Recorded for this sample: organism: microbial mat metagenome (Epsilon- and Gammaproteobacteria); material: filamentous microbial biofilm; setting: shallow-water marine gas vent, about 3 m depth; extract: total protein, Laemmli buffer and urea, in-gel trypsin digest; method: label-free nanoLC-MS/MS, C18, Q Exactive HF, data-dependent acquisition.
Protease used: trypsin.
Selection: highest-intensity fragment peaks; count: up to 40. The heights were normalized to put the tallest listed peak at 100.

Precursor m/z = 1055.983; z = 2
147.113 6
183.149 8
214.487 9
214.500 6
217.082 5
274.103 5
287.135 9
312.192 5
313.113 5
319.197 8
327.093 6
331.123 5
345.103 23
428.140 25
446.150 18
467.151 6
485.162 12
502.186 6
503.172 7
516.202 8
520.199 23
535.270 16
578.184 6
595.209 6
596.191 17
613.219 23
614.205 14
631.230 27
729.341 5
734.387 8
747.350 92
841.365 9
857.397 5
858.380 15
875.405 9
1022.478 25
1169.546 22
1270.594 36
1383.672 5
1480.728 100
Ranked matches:
  N[Deamidated]GGDTGQPITFFQPDSETAK (98%)
Modifications: deamidation on N1; Elemental formula: C91H135N23O35; Monoisotopic mass: 2109.9491 Da; Intensity explained: 84%; Bonds covered: 13 of 19; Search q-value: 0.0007
Fragment matches:
147.113 6 y1
183.149 8 none
214.487 9 none
214.500 6 none
217.082 5 DT internal
274.103 5 GDT internal
287.135 9 TGQ internal
312.192 5 PIT internal
313.113 5 none
319.197 8 y3
327.093 6 b4-H2O
331.123 5 GGDT internal
345.103 23 b4
428.140 25 b5-H2O
446.150 18 b5
467.151 6 none
485.162 12 b6-H2O
502.186 6 none
503.172 7 b6
516.202 8 none
520.199 23 none
535.270 16 y5
578.184 6 none
595.209 6 none
596.191 17 none
613.219 23 b7-H2O
614.205 14 b7-NH3
631.230 27 b7
729.341 5 y7-H2O
734.387 8 PITFFQ internal
747.350 92 y7
841.365 9 b9
857.397 5 y8-H2O
858.380 15 y8-NH3
875.405 9 y8
1022.478 25 y9
1169.546 22 y10
1270.594 36 y11
1383.672 5 y12
1480.728 100 y13